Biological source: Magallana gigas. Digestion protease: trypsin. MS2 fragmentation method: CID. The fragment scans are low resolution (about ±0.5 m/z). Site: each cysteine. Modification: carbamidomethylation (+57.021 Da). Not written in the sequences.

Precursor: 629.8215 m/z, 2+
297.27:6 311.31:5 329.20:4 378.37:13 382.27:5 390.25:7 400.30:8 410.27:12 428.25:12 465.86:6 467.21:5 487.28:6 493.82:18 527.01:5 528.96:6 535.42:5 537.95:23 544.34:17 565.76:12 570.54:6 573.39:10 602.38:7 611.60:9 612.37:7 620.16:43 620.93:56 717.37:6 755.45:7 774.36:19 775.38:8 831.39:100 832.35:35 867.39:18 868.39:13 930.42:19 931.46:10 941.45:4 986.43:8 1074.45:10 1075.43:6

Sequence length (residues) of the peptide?
Number of residues: 13.

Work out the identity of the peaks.
b4-H2O (311.31); b4 (329.20); a5 (400.30); b5-H2O (410.27); b5 (428.25); y9++ (465.86); b6-H2O (467.21); y4 (487.28); y11++ (537.95); y12++ (573.39); y5 (602.38); precursor-H2O++ (620.93); y6 (717.37); y7 (774.36); y7 M+1 (775.38); y8 (831.39); y8 M+1 (832.35); y9 (930.42); y9 M+1 (931.46); y11 (1074.45); y11 M+1 (1075.43)

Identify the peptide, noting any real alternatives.
  IAGSVGGDDALQR [near certain, 99%]

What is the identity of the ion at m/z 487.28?
At m/z 487.28: y4, corresponding to the last 4 residues (ALQR), charge 1+.

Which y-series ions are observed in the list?
y4, y5, y6, y7, y8, y9, y11 and y12.